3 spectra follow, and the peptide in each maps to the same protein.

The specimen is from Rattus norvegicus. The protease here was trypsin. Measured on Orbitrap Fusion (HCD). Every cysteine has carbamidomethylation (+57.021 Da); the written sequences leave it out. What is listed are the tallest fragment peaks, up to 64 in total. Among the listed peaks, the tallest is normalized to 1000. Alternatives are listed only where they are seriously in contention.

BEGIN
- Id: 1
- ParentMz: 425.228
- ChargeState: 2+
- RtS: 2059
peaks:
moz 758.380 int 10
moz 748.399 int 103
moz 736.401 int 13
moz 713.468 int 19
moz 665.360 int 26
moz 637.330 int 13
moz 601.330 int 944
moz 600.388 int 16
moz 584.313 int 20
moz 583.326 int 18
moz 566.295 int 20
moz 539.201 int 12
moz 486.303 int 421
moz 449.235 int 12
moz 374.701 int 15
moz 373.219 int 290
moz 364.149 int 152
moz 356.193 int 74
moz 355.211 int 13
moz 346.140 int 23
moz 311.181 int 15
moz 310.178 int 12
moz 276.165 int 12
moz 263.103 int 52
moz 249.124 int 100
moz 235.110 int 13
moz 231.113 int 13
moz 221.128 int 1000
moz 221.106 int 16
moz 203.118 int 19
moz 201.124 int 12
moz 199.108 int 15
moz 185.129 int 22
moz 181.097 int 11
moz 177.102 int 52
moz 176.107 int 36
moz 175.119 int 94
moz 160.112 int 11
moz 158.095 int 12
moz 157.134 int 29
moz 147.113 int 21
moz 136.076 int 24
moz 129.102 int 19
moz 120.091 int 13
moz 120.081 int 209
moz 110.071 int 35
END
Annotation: 175.12 = y1; 276.17 = y2; 373.22 = y3; 486.30 = y4; 601.33 = y5; 748.40 = y6; 374.70 = y6^2; 249.12 = b2; 364.15 = b3; 355.21 = y3-18; 356.19 = y3-17; 231.11 = b2-18; 346.14 = b3-18; 221.13 = a2; 181.10 = internal-PT-18; 199.11 = internal-PT; 235.11 = internal-FD-28; 263.10 = internal-FD; 120.08 = imm F
Peptide: TFDLPTR
Assignment confidence: near certain

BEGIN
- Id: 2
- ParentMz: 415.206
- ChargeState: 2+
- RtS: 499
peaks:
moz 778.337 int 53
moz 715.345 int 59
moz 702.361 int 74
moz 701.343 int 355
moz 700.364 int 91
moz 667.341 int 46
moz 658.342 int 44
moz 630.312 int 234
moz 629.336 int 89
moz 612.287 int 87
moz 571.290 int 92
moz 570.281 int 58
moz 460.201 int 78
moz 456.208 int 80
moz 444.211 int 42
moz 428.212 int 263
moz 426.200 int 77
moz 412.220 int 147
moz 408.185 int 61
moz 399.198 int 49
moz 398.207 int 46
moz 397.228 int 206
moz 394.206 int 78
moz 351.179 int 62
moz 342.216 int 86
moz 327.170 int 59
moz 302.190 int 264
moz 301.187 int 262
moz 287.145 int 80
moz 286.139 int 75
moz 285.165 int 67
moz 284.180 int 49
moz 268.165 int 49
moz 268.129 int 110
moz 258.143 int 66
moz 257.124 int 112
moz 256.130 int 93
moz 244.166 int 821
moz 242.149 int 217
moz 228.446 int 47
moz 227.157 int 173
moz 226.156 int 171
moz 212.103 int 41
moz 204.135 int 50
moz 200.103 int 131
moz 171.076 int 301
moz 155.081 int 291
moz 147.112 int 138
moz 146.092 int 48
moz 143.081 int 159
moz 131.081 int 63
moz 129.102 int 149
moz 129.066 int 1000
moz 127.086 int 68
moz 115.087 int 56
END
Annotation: 147.11 = y1; 244.17 = y2; 630.31 = y6; 701.34 = y7; 351.18 = y7^2; 200.10 = b2; 129.10 = y1-18; 226.16 = y2-18; 398.21 = y4-18; 286.14 = internal-AVD
Peptide: QAVDGDPK
Assignment confidence: very likely

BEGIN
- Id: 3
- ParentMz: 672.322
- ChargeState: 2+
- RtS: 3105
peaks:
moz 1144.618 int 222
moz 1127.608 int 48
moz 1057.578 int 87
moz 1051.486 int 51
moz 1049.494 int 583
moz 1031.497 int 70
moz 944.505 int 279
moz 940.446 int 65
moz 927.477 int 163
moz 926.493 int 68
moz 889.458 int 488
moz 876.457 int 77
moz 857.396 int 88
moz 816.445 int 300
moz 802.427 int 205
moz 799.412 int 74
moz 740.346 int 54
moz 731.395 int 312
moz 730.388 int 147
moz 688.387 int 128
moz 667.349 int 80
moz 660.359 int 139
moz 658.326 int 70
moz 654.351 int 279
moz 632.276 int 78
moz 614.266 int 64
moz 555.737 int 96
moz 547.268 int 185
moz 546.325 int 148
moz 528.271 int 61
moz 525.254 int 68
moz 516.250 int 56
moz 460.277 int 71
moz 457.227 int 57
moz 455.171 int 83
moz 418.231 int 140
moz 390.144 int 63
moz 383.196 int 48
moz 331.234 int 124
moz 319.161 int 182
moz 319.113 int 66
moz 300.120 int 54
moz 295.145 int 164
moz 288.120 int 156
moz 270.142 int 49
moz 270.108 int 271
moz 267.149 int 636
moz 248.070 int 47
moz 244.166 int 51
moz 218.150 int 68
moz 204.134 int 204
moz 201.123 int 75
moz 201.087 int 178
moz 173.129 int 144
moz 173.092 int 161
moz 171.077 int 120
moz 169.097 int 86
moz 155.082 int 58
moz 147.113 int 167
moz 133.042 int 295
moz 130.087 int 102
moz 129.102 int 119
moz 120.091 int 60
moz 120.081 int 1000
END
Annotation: 147.11 = y1; 204.13 = y2; 319.16 = y3; 418.23 = y4; 547.27 = y5; 660.36 = y6; 731.40 = y7; 802.43 = y8; 889.46 = y9; 1049.49 = y10; 525.25 = y10^2; 295.15 = b2; 455.17 = b3; 129.10 = y1-18; 130.09 = y1-17; 1031.50 = y10-18; 516.25 = y10-18^2; 267.15 = a2; 248.07 = internal-CS; 390.14 = internal-CSAA; 457.23 = internal-LEVD; 120.08 = imm F; 133.04 = imm C(cam)
Peptide: FFCSAALEVDGK
Assignment confidence: near certain

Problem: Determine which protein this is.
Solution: Intercellular adhesion molecule 1 (Icam1, Q00238).

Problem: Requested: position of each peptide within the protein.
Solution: QAVDGDPK (160-167), TFDLPTR (211-217), FFCSAALEVDGK (380-391).

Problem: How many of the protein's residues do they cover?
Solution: A total of 27 of 545 residues (5%).